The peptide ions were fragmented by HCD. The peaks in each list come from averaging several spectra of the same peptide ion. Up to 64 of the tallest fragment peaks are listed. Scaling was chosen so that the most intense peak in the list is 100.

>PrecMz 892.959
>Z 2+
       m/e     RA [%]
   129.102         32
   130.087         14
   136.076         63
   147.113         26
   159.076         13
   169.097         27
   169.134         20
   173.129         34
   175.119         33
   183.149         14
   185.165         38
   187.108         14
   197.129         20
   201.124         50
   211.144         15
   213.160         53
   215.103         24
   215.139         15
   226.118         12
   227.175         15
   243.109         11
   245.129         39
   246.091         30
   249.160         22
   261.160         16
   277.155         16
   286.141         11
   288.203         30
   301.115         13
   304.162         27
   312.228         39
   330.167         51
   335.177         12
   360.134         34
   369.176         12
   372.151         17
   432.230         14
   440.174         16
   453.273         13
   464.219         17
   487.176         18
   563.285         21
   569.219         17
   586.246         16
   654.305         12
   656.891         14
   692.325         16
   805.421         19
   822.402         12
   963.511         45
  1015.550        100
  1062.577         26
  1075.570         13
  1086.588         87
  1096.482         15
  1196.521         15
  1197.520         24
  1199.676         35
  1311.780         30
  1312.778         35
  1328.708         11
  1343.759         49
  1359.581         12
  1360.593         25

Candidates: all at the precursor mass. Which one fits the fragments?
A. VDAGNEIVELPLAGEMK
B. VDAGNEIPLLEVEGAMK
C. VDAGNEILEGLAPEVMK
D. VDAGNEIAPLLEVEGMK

D, that is, VDAGNEIAPLLEVEGMK.

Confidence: firm, 99%
Fragment assignments: 147.113: y_1, 335.177: y_3, 464.219: y_4, 563.285: y_5, 692.325: y_6, 805.421: y_7, 1015.550: y_9, 1086.588: y_10, 1199.676: y_11, 1328.708: y_12, 215.103: b_2, 286.141: b_3, 586.246: b_6, 129.102: y_1-H2O, 130.087: y_1-NH3, 440.174: b_5-NH3, 569.219: b_6-NH3, 1075.570: b_11-H2O, 187.108: a_2, 243.109: AGN internal, 301.115: GNE internal, 372.151: AGNE internal, 453.273: PLLE internal